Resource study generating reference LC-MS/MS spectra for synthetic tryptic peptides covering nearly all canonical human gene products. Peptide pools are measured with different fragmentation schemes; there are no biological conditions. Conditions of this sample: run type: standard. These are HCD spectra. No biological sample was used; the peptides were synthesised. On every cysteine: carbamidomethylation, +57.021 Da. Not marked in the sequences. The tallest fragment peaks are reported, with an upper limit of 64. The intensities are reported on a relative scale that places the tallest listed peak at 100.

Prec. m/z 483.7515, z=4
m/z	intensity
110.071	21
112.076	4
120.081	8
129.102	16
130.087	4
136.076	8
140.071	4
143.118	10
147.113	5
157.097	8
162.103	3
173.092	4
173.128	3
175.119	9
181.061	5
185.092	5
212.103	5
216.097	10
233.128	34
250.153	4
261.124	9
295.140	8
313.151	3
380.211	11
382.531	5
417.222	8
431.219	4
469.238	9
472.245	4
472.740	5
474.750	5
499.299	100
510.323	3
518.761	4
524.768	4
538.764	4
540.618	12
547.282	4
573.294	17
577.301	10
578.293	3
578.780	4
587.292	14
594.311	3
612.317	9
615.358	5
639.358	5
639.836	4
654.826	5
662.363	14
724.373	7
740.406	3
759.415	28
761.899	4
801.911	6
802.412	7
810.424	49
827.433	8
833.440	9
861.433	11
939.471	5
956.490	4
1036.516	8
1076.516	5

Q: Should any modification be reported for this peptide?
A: No, there is none to report.

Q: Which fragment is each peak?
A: y4 at 499.299 | y13 2+ at 810.424 | int(PY-CO) at 233.128 | y6 at 759.415 | immonium H at 110.071 | b10 2+ at 587.292 | y5 at 662.363 | y13 3+ at 540.618 | y6 2+ at 380.211 | int(SQ) at 216.097 | y1 at 175.119 | int(PY) at 261.124 | y15 3+ at 612.317 | immonium Y at 136.076 | b3-H2O at 295.140 | b9 at 1036.516 | a2 at 157.097 | int(PNIREN) at 724.373 | y13-NH3 2+ 13C at 802.412 | y13-NH3 2+ at 801.911 | b2 at 185.092 | int(PN) at 212.103 | b9 2+ at 518.761 | y4 2+ at 250.153 | b10-NH3 2+ at 578.780 | y12 2+ at 761.899 | b3 at 313.151 | b10-H2O 2+ at 578.293

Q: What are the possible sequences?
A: PSQPNIRENHPYPNIR
Match confidence: 99%
Could also be: none

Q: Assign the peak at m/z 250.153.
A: That's y4 2+ at m/z 250.153, in other words the last 4 residues (PNIR), charge 2+.

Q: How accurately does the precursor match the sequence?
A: Calc. m/z 483.7513, error +0.4 ppm.

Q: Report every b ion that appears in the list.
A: b2, b3, b9 and b10.

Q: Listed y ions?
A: y1, y4, y5, y6, y12, y13 and y15.